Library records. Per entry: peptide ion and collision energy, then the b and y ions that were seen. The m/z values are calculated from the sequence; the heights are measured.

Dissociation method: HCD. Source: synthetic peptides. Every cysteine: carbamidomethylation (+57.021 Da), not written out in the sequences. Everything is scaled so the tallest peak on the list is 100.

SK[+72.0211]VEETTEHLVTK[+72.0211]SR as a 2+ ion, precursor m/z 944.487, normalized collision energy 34
175.119 , 27 [y1]
262.151 , 10 [y2]
288.155 , 100 [b2]
387.224 , 38 [b3]
456.767 , 5 [y7^2]
462.267 , 12 [y3]
516.266 , 13 [b4]
563.315 , 43 [y4]
571.812 , 4 [y9^2]
622.336 , 5 [y10^2]
645.309 , 4 [b5]
662.383 , 36 [y5]
686.857 , 6 [y11^2]
746.357 , 4 [b6]
751.378 , 8 [y12^2]
775.467 , 36 [y6]
800.912 , 19 [y13^2]
912.526 , 54 [y7]
976.447 , 4 [b8]
1041.569 , 27 [y8]
1113.506 , 11 [b9]
1142.616 , 44 [y9]
1226.590 , 10 [b10]
1243.664 , 52 [y10]
1325.658 , 8 [b11]
1372.707 , 44 [y11]
1501.749 , 60 [y12]
1600.818 , 38 [y13]

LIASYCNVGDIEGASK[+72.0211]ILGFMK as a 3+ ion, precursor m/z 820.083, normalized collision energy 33
147.113 , 57 [y1]
227.175 , 48 [b2]
278.153 , 30 [y2]
425.222 , 13 [y3]
482.243 , 92 [y4]
595.327 , 69 [y5]
708.411 , 53 [y6]
908.527 , 19 [y7]
995.559 , 47 [y8]
1066.597 , 12 [y9]
1123.618 , 100 [y10]
1252.661 , 31 [y11]
1537.793 , 12 [y14]

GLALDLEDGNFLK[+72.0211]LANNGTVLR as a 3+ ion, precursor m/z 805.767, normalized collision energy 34
171.113 , 36 [b2]
175.119 , 100 [y1]
242.150 , 27 [b3]
288.203 , 24 [y2]
545.341 , 31 [y5]
659.383 , 21 [y6]
773.426 , 52 [y7]
844.464 , 96 [y8]
957.548 , 76 [y9]
1145.547 , 17 [b11]
1157.664 , 58 [y10]

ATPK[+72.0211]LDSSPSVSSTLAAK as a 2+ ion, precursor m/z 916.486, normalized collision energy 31
147.113 , 15 [y1]
173.092 , 13 [b2]
218.150 , 22 [y2]
270.145 , 5 [b3]
289.187 , 18 [y3]
402.271 , 7 [y4]
470.261 , 14 [b4]
485.248 , 1 [b9^2]
503.319 , 9 [y5]
578.298 , 4 [b11^2]
583.345 , 7 [b5]
590.351 , 8 [y6]
677.383 , 18 [y7]
776.451 , 3 [y8]
781.917 , 1 [y15^2]
785.404 , 2 [b7]
830.444 , 100 [y16^2]
863.483 , 1 [y9]
872.436 , 2 [b8]
960.536 , 64 [y10]
1047.568 , 25 [y11]
1056.521 , 1 [b10]
1134.600 , 22 [y12]
1249.627 , 47 [y13]
1362.711 , 44 [y14]
1562.827 , 3 [y15]
1659.880 , 6 [y16]

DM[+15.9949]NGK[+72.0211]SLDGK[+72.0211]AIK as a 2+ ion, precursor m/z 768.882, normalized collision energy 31
147.113 , 69 [y1]
260.197 , 25 [y2]
263.070 , 37 [b2]
331.234 , 33 [y3]
434.134 , 8 [b4]
531.350 , 5 [y4]
552.319 , 8 [y9^2]
580.830 , 6 [y10^2]
588.372 , 57 [y5]
639.288 , 5 [b11^2]
703.398 , 39 [y6]
711.369 , 5 [y12^2]
816.483 , 33 [y7]
903.515 , 100 [y8]
1006.415 , 1 [b9]
1103.631 , 8 [y9]
1160.652 , 15 [y10]

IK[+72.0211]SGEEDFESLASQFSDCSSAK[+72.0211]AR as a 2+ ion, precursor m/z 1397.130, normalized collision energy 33
175.119 , 64 [y1]
246.156 , 42 [y2]
314.207 , 100 [b2]
401.239 , 45 [b3]
446.272 , 60 [y3]
517.309 , 38 [y4]
604.341 , 40 [y5]
691.373 , 45 [y6]
716.346 , 23 [b6]
831.373 , 19 [b7]

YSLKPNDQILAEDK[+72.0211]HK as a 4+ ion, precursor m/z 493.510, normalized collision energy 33
147.113 , 17 [y1]
242.648 , 7 [y3^2]
251.103 , 15 [b2]
284.172 , 25 [y2]
300.161 , 4 [y4^2]
364.187 , 2 [b3]
364.682 , 3 [y5^2]
400.201 , 19 [y6^2]
456.743 , 20 [y7^2]
473.735 , 6 [b8^2]
484.288 , 22 [y3]
513.285 , 2 [y8^2]
536.618 , 3 [y13^3]
589.334 , 2 [b5]
599.315 , 21 [y4]
603.323 , 5 [y15^3]
728.357 , 40 [y5]
740.376 , 22 [y12^2]
799.394 , 100 [y6]
804.423 , 3 [y13^2]
818.404 , 4 [b7]
912.479 , 64 [y7]
946.463 , 15 [b8]
1025.563 , 9 [y8]
1268.648 , 4 [y10]
1382.691 , 2 [y11]

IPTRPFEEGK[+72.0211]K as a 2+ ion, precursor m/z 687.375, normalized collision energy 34
147.113 , 68 [y1]
211.144 , 8 [b2]
312.192 , 4 [b3]
347.229 , 32 [y2]
404.250 , 31 [y3]
468.293 , 19 [b4]
533.293 , 17 [y4]
582.306 , 3 [y9^2]
614.322 , 6 [b10^2]
630.833 , 100 [y10^2]
662.336 , 5 [y5]
712.414 , 6 [b6]
841.457 , 24 [b7]
906.457 , 25 [y7]
970.499 , 34 [b8]
1027.521 , 38 [b9]
1163.605 , 21 [y9]
1227.637 , 38 [b10]
1260.658 , 33 [y10]

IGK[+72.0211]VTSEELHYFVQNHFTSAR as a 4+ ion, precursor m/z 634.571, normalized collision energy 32
171.113 , 17 [b2]
175.119 , 41 [y1]
246.156 , 5 [y2]
333.188 , 7 [y3]
359.685 , 11 [y6^2]
371.229 , 100 [b3]
394.213 , 1 [b7^2]
416.707 , 6 [y7^2]
434.236 , 24 [y4]
457.226 , 1 [y11^3]
458.735 , 2 [b8^2]
470.297 , 5 [b4]
480.736 , 3 [y8^2]
502.913 , 13 [y12^3]
530.270 , 10 [y9^2]
540.607 , 7 [y13^3]
581.304 , 39 [y5]
583.622 , 1 [y14^3]
583.806 , 1 [b10^2]
603.804 , 14 [y10^2]
626.636 , 8 [y15^3]
655.646 , 10 [y16^3]
685.336 , 24 [y11^2]
689.329 , 69 [y17^3]
718.363 , 21 [y6]
722.352 , 42 [y18^3]
738.872 , 4 [b12^2]
753.865 , 28 [y12^2]
787.722 , 1 [b20^3]
788.406 , 2 [b13^2]
789.057 , 2 [y19^3]
808.064 , 7 [y20^3]
810.408 , 13 [y13^2]
832.406 , 14 [y7]
874.929 , 17 [y14^2]
916.462 , 3 [b8]
939.450 , 8 [y15^2]
960.465 , 16 [y8]
982.966 , 24 [y16^2]
1033.490 , 39 [y17^2]
1059.533 , 9 [y9]
1083.024 , 16 [y18^2]
1206.601 , 16 [y10]
1211.593 , 1 [y20^2]
1369.665 , 9 [y11]
1506.724 , 7 [y12]
1619.808 , 1 [y13]

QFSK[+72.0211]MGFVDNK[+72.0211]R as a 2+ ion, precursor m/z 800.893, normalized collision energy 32
175.119 , 26 [y1]
276.134 , 25 [b2]
363.166 , 18 [b3]
375.235 , 5 [y2]
376.176 , 2 [b6^2]
454.235 , 3 [y7^2]
489.278 , 41 [y3]
519.755 , 1 [y8^2]
563.282 , 4 [b4]
604.305 , 26 [y4]
619.814 , 1 [y9^2]
663.330 , 1 [y10^2]
694.323 , 2 [b5]
703.373 , 29 [y5]
850.442 , 19 [y6]
907.463 , 100 [y7]
997.481 , 1 [b8]
1038.504 , 61 [y8]
1238.620 , 20 [y9]
1325.652 , 44 [y10]
1426.667 , 1 [b11]
1472.720 , 2 [y11]

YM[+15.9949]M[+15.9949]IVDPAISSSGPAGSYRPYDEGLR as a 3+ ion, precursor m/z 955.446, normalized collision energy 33
175.119 , 8 [y1]
311.106 , 20 [b2]
345.224 , 6 [y3]
458.141 , 17 [b3]
474.267 , 22 [y4]
571.225 , 8 [b4]
670.294 , 2 [b5]
740.863 , 1 [y13^2]
769.373 , 2 [y14^2]
812.889 , 2 [y15^2]
849.410 , 4 [y7]
856.405 , 3 [y16^2]
899.921 , 13 [y17^2]
956.463 , 11 [y18^2]
991.982 , 3 [y19^2]
1040.508 , 100 [y20^2]
1098.022 , 21 [y21^2]
1147.556 , 19 [y22^2]
1204.098 , 9 [y23^2]
1277.616 , 5 [y24^2]